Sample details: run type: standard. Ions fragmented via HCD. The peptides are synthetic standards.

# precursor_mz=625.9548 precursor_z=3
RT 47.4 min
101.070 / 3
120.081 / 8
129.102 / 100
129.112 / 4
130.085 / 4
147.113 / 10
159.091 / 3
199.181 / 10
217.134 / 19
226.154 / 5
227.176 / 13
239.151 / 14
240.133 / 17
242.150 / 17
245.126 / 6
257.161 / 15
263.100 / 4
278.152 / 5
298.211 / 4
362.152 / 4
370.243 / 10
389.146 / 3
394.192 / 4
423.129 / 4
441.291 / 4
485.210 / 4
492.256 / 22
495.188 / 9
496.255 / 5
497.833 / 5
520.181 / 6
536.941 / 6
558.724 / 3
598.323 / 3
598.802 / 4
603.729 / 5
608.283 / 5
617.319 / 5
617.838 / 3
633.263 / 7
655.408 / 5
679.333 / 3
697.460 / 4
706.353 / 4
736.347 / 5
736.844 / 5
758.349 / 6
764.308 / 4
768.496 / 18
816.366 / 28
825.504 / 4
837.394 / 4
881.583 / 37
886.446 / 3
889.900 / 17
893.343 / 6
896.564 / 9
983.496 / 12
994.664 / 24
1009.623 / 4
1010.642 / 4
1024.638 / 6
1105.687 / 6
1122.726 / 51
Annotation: 120.081 -> immonium F, 129.102 -> y(1)-H2O, 130.085 -> y(1)-NH3, 147.113 -> y(1), 217.134 -> a(2), 245.126 -> b(2), 278.152 -> y(2), 389.146 -> int(C(cam)DI), 423.129 -> int(FC(cam)D), 492.256 -> y(8)++, 496.255 -> y(4), 520.181 -> b(4), 633.263 -> b(5), 706.353 -> int(PKFDFA), 736.347 -> y(12)++, 736.844 -> y(12)++ isotope, 758.349 -> y(6), 764.308 -> b(6), 816.366 -> y(13)++, 886.446 -> y(7), 889.900 -> y(14)++, 893.343 -> b(7), 983.496 -> y(8)
Peptide call: PFC(cam)DIMEPKFDFAMK
Certainty: high, 99%
Modifications: carbamidomethylation on C3
Elemental formula: C86H126N18O23S3
Mass error: +1.1 ppm
Explained intensity: 44%
Backbone bonds with an ion: 12 of 14
Residues the ladder does not order: F10-D11, F12-A13